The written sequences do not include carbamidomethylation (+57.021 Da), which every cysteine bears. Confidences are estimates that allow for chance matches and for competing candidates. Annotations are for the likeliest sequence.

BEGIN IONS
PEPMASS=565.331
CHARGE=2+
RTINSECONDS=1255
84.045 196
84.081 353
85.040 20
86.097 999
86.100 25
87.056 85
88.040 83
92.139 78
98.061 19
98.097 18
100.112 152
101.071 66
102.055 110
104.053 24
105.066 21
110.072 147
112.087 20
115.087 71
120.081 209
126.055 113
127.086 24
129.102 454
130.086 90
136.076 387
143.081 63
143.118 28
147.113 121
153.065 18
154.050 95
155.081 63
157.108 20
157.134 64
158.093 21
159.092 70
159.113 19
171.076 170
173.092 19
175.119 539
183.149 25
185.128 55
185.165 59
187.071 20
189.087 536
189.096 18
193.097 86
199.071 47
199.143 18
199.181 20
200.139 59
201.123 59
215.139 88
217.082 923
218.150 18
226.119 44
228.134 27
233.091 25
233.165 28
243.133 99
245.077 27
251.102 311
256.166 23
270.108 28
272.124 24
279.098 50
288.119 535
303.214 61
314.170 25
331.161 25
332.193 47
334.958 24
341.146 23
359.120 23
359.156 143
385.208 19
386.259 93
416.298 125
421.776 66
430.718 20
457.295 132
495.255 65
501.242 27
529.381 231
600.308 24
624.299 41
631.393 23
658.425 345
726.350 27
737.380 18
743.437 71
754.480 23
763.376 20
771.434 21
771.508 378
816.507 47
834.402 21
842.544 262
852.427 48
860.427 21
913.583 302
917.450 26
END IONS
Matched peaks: 84.045 (imm E-H2O) | 84.081 (imm K-NH3) | 86.097 (imm L/I) | 102.055 (imm E) | 112.087 (imm R-NH3) | 115.087 (internal AA-CO) | 143.081 (internal AA) | 157.108 (y1-H2O) | 157.134 (internal AL-CO) | 158.093 (y1-NH3) | 175.119 (y1) | 185.128 (internal AL) | 189.087 (a2) | 199.071 (b2-H2O) | 215.139 (internal LE-CO) | 217.082 (b2) | 243.133 (internal LE) | 256.166 (internal AAL) | 270.108 (b3-H2O) | 272.124 (internal EAA) | 288.119 (b3) | 303.214 (y2) | 314.170 (internal ALE) | 331.161 (a4) | 341.146 (b4-H2O) | 359.156 (b4) | 385.208 (internal EAAL) | 386.259 (y6²⁺) | 416.298 (y3) | 421.776 (y7²⁺) | 457.295 (y8²⁺) | 529.381 (y4) | 658.425 (y5) | 754.480 (y6-NH3) | 771.508 (y6) | 842.544 (y7) | 913.583 (y8)
Proposed peptide: SEAALELIKR
Confidence: almost certain
Matched intensity: 63% | Organism: Roseburia intestinalis | Order not fixed by the main ion series: S1-E2

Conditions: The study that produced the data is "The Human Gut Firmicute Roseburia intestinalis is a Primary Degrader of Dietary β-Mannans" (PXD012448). Species sampled: Roseburia intestinalis L1-82. Experimental condition: strain: L1-82; genome: PRJNA30005; medium: YCFA with 0.5% acetylated galactoglucomannan; time: mid-exponential phase. Digestion: trypsin. Tandem mass spectra were obtained on Q Exactive by means of HCD fragmentation.